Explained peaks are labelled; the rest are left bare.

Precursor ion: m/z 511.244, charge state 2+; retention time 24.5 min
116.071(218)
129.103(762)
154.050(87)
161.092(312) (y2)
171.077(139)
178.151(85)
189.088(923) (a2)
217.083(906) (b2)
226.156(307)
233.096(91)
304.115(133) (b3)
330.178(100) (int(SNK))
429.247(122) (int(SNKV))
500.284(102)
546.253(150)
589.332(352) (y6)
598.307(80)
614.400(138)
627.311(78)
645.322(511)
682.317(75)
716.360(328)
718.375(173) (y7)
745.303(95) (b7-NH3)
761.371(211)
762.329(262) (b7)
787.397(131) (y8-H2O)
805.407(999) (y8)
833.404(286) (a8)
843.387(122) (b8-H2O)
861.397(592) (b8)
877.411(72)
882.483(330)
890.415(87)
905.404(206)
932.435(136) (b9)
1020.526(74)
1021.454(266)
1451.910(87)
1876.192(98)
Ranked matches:
1) SESESNKVAA	99%
Chemical formula: C40H68N12O19 | Intensity explained: 55% | Bond coverage: 6 of 9 | Protein match: Nuclear pore complex protein Nup50 (NUP50, Q9UKX7) | Species: Homo sapiens | Order not fixed by the main ion series: S1-E2, S5-K7

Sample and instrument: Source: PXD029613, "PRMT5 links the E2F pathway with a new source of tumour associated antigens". This one is from Homo sapiens. The sample: strain: HCT116; material: colon cancer cells. No digest: the peptides were measured without adding a protease. Instrument of acquisition: Orbitrap Fusion Lumos.